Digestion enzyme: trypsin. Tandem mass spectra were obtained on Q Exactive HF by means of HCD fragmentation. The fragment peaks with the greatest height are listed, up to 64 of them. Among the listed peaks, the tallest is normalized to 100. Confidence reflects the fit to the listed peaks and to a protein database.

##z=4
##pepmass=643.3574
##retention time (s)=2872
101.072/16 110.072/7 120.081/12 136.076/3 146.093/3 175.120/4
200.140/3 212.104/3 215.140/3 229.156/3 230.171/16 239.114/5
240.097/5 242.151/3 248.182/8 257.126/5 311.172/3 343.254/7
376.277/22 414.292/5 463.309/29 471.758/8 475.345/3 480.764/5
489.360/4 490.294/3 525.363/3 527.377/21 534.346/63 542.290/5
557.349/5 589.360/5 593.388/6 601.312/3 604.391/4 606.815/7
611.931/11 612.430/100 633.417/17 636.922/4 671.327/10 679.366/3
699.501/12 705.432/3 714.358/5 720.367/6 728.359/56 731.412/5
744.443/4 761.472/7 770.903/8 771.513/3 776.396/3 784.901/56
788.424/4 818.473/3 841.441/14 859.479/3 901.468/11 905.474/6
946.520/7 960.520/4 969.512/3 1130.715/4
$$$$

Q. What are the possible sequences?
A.
1) (+229.16)-LVDNFQHEENLLQQVASK(+229.16) (99%)

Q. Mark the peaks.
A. 101.072 immonium Q; 110.072 immonium H; 120.081 immonium F; 230.171 cleaved tag; 242.151 int. LQ; 257.126 int. QQ; 343.254 b1; 376.277 y1; 463.309 y2; 534.346 y3; 542.290 b7++; 557.349 b3; 606.815 b8++; 633.417 y4; 671.327 b9++; 728.359 b10++; 744.443 y5-NH3; 761.472 y5; 776.396 b11-NH3++; 784.901 b11++; 818.473 b5; 841.441 b12++; 905.474 b13++; 946.520 b6; 969.512 b14++

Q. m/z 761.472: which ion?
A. The ion observed at m/z 761.472 is y5. It represents the last 5 residues (QVASK), charge 1+.

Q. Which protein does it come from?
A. E3 ubiquitin-protein ligase TRIP12 (Trip12, F1LP64), residues 635 to 652.

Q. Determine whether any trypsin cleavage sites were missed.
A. No, none.

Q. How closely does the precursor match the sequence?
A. Error in ppm: +3.8 (calculated m/z 643.3549).